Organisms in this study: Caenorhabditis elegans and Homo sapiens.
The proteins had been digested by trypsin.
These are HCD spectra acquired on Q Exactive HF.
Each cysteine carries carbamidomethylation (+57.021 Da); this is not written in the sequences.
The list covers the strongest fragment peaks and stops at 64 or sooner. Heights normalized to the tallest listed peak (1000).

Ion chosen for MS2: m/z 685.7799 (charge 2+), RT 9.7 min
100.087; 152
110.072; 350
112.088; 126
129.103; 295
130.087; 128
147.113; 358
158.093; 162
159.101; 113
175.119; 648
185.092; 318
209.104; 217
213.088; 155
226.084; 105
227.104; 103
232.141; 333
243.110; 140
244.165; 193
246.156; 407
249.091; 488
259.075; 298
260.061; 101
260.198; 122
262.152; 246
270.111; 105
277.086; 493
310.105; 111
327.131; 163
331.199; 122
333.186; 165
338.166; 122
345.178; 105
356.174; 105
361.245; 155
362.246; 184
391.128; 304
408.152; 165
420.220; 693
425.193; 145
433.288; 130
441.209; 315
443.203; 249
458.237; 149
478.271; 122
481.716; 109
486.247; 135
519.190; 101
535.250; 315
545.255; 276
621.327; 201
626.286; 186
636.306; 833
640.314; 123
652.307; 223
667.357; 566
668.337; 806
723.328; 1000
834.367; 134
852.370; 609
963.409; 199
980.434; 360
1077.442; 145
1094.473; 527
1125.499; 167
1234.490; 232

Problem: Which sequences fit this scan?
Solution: M[+15.9949]ENQESTDSASR 99%

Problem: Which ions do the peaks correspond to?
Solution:
175.119 y1
262.152 y2
333.186 y3
420.220 y4
535.250 y5
723.328 y7
852.370 y8
980.434 y9
1094.473 y10
277.086 b2
391.128 b3
519.190 b4
158.093 y1-NH3
834.367 y8-H2O
963.409 y9-NH3
481.716 y9-H2O 2+
1077.442 y10-NH3
213.088 b2-CH4SO
259.075 b2-H2O
327.131 b3-CH4SO
249.091 a2
243.110 int NQ
112.088 immonium R-NH3

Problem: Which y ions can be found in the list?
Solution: y1, y2, y3, y4, y5, y7, y8, y9 and y10.

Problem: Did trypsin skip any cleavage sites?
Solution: There are none.

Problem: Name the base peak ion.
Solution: m/z 723.328 is labelled y7, which refers to the last 7 residues (STDSASR), charge 1+.